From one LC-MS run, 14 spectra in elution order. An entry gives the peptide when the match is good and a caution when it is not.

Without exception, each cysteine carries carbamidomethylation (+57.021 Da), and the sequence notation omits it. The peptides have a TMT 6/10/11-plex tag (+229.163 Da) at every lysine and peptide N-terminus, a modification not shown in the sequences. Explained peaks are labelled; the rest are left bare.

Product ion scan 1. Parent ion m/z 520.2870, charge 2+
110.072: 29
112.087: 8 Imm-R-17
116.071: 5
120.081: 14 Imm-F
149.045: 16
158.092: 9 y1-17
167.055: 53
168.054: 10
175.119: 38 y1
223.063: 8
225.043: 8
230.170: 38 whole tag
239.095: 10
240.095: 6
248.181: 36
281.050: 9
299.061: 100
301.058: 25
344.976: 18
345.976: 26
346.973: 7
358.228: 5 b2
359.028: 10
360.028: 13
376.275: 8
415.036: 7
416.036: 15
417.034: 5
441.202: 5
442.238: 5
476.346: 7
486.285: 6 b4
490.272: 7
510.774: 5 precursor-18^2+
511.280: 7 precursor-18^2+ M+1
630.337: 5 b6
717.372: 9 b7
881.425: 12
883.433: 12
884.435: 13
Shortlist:
1. GAGASGSFR picked at isotope +1: moderate

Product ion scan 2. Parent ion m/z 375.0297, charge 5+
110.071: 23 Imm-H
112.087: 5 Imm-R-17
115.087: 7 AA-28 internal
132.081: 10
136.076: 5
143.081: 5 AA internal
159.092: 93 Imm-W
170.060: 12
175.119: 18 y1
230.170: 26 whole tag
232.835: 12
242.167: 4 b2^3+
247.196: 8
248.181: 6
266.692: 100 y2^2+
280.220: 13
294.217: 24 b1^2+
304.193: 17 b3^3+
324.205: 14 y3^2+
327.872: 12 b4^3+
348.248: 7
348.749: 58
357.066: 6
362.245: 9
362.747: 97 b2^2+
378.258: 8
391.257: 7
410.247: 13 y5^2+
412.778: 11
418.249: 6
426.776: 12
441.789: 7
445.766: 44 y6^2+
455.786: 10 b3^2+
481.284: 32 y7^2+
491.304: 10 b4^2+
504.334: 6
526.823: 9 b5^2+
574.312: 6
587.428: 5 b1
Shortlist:
1. KHWAAATN[+0.9840]KR: very high
PTMs: deamidation on N8
Chemical formula: C76[13C]12H142N21[15N]3O20
Protein: Cryptocyanin (A0A0A6ZD98)
Residues whose order the peaks leave open: A6-T7

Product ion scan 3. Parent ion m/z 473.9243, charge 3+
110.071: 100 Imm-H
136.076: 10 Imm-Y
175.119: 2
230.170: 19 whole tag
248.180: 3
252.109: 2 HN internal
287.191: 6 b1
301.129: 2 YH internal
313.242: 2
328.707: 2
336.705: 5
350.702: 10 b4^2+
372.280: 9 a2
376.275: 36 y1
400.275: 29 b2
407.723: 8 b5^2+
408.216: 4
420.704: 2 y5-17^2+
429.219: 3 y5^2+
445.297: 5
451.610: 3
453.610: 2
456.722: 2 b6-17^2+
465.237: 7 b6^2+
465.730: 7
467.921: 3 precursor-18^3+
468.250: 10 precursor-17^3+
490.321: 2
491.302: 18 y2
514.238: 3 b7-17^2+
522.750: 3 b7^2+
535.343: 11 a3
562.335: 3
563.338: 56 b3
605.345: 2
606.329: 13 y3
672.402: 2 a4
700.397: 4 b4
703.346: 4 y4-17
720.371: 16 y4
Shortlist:
1. GIYHNDN[+0.9840]K: very high
PTMs: deamidation on N7
Chemical formula: C57[13C]8H100N14[15N]2O19
Protein: Arginine kinase (Q9NH48)
Residues whose order the peaks leave open: none

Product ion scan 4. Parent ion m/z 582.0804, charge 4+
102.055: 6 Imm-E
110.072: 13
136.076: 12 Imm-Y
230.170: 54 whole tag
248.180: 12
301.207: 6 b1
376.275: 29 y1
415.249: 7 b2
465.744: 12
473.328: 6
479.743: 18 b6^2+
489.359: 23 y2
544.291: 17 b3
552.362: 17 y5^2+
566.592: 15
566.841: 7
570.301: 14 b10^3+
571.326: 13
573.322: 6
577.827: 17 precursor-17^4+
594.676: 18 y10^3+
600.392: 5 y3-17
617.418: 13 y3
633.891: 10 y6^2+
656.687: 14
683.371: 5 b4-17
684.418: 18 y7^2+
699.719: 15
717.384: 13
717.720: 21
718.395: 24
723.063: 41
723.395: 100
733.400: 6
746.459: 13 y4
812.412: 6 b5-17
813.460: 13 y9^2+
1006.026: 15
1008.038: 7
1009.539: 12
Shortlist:
1. ANQ[+0.9840]REETYKEQIK: high
2. AN[+0.9840]QREETYKEQIK: very low
Too few site-determining ions to place the modification firmly.
PTMs: deamidation on Q3
Chemical formula: C93[13C]12H172N23[15N]3O32
Protein: Tropomyosin (A4URH3)
Residues whose order the peaks leave open: none

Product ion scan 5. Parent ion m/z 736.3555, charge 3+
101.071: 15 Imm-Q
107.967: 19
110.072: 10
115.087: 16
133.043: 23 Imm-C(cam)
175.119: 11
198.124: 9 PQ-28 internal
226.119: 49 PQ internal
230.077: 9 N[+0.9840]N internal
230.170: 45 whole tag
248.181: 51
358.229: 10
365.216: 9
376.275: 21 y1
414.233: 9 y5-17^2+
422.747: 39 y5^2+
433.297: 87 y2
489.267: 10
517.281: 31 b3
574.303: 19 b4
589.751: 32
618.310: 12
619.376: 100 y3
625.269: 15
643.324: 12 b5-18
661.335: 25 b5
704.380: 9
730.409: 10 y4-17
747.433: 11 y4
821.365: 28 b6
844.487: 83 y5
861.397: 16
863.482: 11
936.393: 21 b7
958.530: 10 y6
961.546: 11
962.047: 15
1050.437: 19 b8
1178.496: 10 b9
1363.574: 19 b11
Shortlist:
1. TADGSCN[+0.9840]NQANPQWGK: high
PTMs: deamidation on N7
Chemical formula: C86[13C]8H145N25[15N]2O32S
Protein: Peroxinectin (J9PD11)
Residues whose order the peaks leave open: T1-D3

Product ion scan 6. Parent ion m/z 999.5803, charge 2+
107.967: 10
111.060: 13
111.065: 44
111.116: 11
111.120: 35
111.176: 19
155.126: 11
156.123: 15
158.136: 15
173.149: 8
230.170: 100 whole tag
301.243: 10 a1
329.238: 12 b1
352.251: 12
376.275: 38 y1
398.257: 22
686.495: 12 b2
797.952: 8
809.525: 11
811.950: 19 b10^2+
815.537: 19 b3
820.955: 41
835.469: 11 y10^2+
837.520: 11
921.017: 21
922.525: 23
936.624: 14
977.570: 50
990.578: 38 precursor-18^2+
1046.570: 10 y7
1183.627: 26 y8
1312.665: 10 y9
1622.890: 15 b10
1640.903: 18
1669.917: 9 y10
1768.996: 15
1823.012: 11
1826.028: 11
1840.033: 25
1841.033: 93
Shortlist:
1. VKEHGLTFTEK, carrying a sodium ion in place of a proton (+21.982 Da) at an undetermined site: high
Protein: Voltage-dependent anion-selective channel (D9IG67)

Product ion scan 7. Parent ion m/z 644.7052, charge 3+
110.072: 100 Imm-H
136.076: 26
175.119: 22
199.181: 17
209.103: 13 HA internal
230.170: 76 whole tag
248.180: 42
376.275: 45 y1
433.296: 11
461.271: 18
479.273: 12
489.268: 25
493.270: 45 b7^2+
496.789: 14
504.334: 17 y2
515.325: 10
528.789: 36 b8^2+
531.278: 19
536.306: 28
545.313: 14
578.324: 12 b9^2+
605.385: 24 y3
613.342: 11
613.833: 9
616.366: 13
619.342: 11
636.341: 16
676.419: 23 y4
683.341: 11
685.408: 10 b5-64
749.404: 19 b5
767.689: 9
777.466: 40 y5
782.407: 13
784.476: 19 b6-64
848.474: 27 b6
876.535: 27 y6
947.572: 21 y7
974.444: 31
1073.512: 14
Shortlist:
1. GLM[+15.9949]TTVHAVTATQK: very high
PTMs: oxidation on M3
Chemical formula: C78[13C]8H148N20[15N]2O25S
Protein: Glyceraldehyde-3-phosphate dehydrogenase (D7RF64)
Residues whose order the peaks leave open: G1-T5

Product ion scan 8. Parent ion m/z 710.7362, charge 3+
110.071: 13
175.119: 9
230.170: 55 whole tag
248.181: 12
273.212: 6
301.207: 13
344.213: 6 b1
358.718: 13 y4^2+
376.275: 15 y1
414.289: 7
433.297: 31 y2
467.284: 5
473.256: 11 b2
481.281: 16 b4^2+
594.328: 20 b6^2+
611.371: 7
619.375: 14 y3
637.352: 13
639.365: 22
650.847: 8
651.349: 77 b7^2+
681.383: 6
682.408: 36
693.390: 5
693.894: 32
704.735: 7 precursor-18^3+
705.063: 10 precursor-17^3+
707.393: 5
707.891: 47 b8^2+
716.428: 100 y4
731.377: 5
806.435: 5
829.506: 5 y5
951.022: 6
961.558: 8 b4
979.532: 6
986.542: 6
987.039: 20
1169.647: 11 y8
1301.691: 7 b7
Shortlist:
1. NEMKPENIPWGK: very high
PTMs: only the fixed ones
Chemical formula: C88[13C]12H159N20[15N]3O25S
Protein: Glyceraldehyde-3-phosphate dehydrogenase (D7RF64)
Residues whose order the peaks leave open: M3-K4, P5-E6

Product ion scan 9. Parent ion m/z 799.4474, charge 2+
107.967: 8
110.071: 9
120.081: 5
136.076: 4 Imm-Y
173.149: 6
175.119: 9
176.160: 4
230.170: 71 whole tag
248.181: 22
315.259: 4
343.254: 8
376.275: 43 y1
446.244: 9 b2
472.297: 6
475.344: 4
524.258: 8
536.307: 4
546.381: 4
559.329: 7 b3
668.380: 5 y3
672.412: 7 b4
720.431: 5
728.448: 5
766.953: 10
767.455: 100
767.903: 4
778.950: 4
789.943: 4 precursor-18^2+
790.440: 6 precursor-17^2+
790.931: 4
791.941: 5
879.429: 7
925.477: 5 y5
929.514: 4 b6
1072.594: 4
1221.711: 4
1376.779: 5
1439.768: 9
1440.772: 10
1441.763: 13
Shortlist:
1. SELLQEYEK picked at isotope +1: very high
PTMs: only the fixed ones
Chemical formula: C66[13C]8H119N13[15N]2O23
Protein: Prophenoloxidase-activating factor (PPAF, D1G5I3)
Residues whose order the peaks leave open: S1-E2, Q5-E6, Y7-E8

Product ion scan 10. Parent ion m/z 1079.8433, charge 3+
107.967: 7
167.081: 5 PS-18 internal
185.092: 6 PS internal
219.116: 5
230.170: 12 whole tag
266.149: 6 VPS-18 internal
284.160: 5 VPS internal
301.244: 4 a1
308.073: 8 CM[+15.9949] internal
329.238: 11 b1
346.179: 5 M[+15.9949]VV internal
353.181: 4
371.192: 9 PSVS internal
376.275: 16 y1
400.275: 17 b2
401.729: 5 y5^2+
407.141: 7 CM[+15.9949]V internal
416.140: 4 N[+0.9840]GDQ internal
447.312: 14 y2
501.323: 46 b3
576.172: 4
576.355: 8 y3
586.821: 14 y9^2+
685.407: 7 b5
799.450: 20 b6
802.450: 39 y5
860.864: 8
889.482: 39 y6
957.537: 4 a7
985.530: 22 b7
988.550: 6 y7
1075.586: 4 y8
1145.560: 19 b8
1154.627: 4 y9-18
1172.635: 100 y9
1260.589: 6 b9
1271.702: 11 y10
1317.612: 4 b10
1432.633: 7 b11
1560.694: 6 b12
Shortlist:
1. VATPSNWCN[+0.9840]GDQCM[+15.9949]VVPSVSPEEAK: very high
PTMs: deamidation on N9 and oxidation on M14
Chemical formula: C131[13C]8H219N33[15N]2O47S3
Protein: 1-Cys peroxiredoxin (PRX6, C5H3W2)
Residues whose order the peaks leave open: P4-S5, C13-V15, P21-E22

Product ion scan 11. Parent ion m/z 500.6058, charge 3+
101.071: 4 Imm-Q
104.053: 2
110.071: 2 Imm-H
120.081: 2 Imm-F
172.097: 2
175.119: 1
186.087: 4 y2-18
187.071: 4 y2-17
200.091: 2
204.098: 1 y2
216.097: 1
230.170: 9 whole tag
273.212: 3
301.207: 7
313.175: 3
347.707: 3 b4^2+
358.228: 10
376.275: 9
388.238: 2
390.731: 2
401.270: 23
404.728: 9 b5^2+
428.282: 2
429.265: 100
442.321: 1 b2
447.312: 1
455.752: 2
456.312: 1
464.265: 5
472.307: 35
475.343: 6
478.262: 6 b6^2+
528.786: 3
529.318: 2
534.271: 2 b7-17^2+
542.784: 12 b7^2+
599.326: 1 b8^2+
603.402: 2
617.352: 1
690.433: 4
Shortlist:
1. VLHDNFEIVQG: high
PTMs: only the fixed ones
Chemical formula: C65[13C]4H107N16[15N]O20
Protein: Glyceraldehyde-3-phosphate dehydrogenase (D7RF64)
Residues whose order the peaks leave open: V1-L2, H3-D4, Q10-G11

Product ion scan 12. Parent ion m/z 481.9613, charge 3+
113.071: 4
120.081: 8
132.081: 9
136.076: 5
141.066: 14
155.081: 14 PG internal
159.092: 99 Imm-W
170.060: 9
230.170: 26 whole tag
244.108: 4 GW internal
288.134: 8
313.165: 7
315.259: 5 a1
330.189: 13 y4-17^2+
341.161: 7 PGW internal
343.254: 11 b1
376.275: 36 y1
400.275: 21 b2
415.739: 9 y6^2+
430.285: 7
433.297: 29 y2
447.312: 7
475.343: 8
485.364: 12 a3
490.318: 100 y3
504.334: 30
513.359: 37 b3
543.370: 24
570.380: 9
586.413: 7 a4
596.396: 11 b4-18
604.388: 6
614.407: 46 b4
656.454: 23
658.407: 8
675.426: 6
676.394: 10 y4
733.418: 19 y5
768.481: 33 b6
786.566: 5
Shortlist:
1. IGITPGWGGK: very high
PTMs: only the fixed ones
Chemical formula: C62[13C]8H112N14[15N]2O16
Protein: glutamate dehydrogenase [NAD(P)(+)] (G3M5H4)
Residues whose order the peaks leave open: none

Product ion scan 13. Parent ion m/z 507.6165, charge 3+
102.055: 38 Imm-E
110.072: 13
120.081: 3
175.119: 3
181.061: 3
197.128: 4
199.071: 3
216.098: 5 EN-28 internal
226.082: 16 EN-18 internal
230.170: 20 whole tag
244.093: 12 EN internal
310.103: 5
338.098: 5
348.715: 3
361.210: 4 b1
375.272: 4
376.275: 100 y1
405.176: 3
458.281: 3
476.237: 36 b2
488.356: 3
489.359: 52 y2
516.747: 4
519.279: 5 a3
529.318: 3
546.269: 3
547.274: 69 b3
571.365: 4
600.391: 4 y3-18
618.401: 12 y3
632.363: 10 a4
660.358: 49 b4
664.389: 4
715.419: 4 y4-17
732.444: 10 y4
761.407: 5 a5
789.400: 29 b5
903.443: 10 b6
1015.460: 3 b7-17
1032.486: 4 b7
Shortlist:
1. MDALENQ[+0.9840]LK: very high
PTMs: deamidation on Q7
Chemical formula: C60[13C]8H115N13[15N]2O21S
Protein: Tropomyosin (A4URH3)
Residues whose order the peaks leave open: none

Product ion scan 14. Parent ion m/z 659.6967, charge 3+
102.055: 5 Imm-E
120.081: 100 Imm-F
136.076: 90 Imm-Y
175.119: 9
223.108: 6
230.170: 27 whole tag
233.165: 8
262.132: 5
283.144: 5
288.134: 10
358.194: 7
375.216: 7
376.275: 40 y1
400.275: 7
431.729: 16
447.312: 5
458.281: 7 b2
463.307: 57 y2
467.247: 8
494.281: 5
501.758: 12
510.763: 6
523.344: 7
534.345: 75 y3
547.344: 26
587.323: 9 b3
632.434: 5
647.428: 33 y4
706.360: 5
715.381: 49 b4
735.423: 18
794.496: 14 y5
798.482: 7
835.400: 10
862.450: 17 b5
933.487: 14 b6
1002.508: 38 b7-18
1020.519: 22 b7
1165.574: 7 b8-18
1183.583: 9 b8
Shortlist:
1. VEEQFASYFLASK: very high
PTMs: only the fixed ones
Chemical formula: C87[13C]8H143N17[15N]2O26
Protein: Glutathione S-transferase 7 (A0A976XJB6)
Residues whose order the peaks leave open: V1-E2

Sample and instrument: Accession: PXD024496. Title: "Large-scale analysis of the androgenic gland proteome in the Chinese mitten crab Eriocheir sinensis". The sample under study is from Eriocheir sinensis. Proteome profiling of the androgenic gland of the Chinese mitten crab, part of a genome project that combined multiple omics to study sexual development. Androgenic gland samples from three crabs were analysed with no experimental groups. Conditions of this sample: material: androgenic gland. Proteolysis was carried out with trypsin. Instrument and fragmentation method: Q Exactive HF, HCD.